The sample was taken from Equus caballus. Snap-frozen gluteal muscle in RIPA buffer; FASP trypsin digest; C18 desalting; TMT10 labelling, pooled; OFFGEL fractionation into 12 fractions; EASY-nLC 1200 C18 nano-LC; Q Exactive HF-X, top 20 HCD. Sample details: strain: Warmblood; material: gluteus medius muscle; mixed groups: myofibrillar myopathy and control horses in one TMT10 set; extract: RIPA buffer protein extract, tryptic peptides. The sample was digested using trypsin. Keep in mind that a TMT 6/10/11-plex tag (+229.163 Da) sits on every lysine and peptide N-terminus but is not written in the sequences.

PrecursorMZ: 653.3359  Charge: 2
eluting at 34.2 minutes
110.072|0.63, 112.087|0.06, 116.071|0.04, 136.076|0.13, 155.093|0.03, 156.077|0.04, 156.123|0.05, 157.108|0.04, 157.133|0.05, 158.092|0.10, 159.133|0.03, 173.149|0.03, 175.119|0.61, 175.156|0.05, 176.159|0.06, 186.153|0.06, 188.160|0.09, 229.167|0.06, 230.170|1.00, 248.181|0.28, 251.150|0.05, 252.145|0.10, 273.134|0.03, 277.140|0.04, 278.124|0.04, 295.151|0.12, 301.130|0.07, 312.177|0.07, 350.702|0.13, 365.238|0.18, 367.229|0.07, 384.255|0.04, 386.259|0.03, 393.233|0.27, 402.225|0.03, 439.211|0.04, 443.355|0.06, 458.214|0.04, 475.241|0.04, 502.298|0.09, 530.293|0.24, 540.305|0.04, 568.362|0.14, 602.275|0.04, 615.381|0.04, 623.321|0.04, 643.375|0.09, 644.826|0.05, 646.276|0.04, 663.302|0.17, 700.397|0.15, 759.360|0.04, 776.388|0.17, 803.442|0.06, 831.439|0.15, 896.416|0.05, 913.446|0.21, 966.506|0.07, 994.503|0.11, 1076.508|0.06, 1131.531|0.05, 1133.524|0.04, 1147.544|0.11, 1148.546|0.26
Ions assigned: 230.170 whole tag; 110.072 imm(H); 175.119 y1; 393.233 b1; 530.293 b2; 913.446 y7; 365.238 a1; 776.388 y6; 663.302 y5; 831.439 b5; 700.397 b4; 350.702 b4++; 136.076 imm(Y); 295.151 y2-NH3; 994.503 b6; 158.092 y1-NH3; 643.375 b3; 502.298 a2; 312.177 y2; 966.506 a6; 301.130 internal-YH; 803.442 a5; 112.087 imm(R-NH3); 644.826 parent-NH3++; 896.416 y7-NH3; 251.150 internal-HL; 646.276 y5-NH3; 475.241 y3; 615.381 a3; 157.108 y1-H2O; 458.214 y3-NH3; 759.360 y6-NH3; 439.211 internal-HLGM; 273.134 internal-YH-CO
Proposed peptide: YHLGMYHR [99%]
Chemical formula: C57[13C]4H89N16[15N]O13S
Precursor mass error: -6.0 ppm
Protein: 2-oxoglutarate dehydrogenase complex component E1 (OGDH, F6WSE2)
Protein positions: 378-385
Precursor neutral mass: 1304.657 Da